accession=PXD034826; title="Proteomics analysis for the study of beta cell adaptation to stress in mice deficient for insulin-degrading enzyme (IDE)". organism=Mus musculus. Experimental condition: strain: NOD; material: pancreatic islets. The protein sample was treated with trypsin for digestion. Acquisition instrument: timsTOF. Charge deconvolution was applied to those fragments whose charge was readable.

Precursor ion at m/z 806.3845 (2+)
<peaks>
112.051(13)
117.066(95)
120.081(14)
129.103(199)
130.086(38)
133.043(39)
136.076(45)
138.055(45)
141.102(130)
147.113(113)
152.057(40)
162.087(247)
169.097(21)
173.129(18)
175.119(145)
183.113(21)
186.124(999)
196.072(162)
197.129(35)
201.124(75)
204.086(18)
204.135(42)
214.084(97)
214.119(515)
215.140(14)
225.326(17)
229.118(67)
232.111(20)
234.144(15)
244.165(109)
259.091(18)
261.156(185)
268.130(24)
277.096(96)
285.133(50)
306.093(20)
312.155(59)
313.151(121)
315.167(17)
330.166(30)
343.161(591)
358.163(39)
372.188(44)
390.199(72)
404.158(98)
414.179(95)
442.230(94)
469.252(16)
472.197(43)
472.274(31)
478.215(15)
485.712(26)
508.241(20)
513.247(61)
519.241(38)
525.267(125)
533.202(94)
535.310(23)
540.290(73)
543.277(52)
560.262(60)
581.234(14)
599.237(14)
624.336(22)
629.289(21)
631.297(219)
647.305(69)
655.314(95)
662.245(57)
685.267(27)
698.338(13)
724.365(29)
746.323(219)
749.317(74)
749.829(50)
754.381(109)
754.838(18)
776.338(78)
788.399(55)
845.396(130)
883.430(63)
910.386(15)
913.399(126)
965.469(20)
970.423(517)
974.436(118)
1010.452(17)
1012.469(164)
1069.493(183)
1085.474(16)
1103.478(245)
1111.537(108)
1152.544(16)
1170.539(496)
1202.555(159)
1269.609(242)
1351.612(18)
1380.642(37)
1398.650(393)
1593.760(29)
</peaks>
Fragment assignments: 129.103 = y1-H2O+, 130.086 = y1-NH3+, 147.113 = y1+, 173.129 = VT-CO internal, 183.113 = VT-H2O internal, 186.124 = a2+, 201.124 = VT internal, 204.135 = y2+, 214.119 = b2+, 229.118 = VE internal, 259.091 = EE internal, 261.156 = y3+, 312.155 = EVT-H2O internal, 315.167 = a3+, 330.166 = EVT internal, 343.161 = b3+, 372.188 = y4-H2O+, 390.199 = y4+, 442.230 = b4+, 485.712 = y9++, 519.241 = y5+, 525.267 = b5-H2O+, 543.277 = b5+, 624.336 = b6-H2O+, 629.289 = y6-H2O+, 647.305 = y6+, 776.338 = y7+, 913.399 = y8+, 965.469 = b9+, 970.423 = y9+, 1069.493 = y10+, 1170.539 = y11+, 1269.609 = y12+, 1351.612 = b12+, 1380.642 = y13-H2O+, 1398.650 = y13+
Best hit: [+57.0215]-GVEVTVGHEQEEGGK
Certainty: likely, 70%
Other contenders: none of these, unlikely, 30%